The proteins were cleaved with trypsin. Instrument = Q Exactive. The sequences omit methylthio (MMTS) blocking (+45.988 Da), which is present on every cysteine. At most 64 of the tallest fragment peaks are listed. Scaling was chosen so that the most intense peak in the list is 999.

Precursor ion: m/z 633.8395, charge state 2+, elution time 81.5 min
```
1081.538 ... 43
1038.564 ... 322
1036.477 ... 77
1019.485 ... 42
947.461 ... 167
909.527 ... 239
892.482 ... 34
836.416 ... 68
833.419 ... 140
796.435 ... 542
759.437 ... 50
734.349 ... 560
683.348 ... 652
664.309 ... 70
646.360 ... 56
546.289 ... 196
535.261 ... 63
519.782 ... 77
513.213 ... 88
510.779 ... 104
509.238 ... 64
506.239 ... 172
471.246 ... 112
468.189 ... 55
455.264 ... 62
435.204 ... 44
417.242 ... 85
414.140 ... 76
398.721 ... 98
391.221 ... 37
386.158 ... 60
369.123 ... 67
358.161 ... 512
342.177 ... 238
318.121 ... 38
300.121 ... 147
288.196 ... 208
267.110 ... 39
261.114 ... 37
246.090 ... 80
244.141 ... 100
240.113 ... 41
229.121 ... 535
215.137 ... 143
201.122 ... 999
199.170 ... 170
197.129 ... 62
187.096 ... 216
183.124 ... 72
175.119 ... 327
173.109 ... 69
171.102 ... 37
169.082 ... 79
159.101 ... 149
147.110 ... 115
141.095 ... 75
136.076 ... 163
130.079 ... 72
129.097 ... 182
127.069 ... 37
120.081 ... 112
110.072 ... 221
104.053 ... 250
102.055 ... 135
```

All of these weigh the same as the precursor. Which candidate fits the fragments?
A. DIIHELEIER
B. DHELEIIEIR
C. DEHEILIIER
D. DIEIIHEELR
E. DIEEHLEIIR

Candidate D, DIEIIHEELR. Compare the matched b and y ions: 6 for A, 2 for B, 2 for C, 14 for D and 7 for E.

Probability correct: 99%
Annotated peaks:
- E immonium, 102.055
- H immonium, 110.072
- y1, 175.119
- a2, 201.122
- b2, 229.121
- int(HE), 267.110
- y5^2, 342.177
- b3, 358.161
- y6^2, 398.721
- y3, 417.242
- y7^2, 455.264
- b4, 471.246
- int(IHEE), 509.238
- y8-H2O^2, 510.779
- y8^2, 519.782
- y4, 546.289
- y5, 683.348
- y6, 796.435
- y7-NH3, 892.482
- y7, 909.527
- y8, 1038.564
Likely co-fragmented peptide: EGMNVVEAMER, 2+, precursor 632.79. Ions: y3 435.204, y4 506.239, y6 734.349, y7 833.419, y8 947.461